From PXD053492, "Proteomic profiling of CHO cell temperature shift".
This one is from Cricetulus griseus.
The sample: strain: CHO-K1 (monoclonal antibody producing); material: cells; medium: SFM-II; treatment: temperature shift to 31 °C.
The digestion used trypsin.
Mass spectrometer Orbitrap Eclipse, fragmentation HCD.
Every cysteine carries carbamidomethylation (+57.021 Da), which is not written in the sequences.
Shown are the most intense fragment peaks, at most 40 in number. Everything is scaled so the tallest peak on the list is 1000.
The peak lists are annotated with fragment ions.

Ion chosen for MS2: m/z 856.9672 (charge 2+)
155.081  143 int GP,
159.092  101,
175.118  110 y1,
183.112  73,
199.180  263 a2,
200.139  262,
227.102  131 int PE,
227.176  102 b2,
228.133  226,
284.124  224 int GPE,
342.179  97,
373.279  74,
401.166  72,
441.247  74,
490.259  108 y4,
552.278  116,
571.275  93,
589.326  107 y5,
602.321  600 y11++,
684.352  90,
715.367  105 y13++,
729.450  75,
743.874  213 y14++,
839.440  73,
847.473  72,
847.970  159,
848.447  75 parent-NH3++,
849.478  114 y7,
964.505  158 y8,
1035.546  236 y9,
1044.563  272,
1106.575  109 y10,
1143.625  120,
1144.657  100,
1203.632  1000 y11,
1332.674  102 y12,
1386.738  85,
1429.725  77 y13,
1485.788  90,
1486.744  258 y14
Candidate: LLGPEPAADFLVSVER
Confidence in the match: 0.90
Modified residues: none
Formula: C78H125N19O24
Calculated mass: 1711.9145 Da
Precursor mass error: +3.1 ppm
Explained intensity: 65%
Cleavages seen: 11 of 15
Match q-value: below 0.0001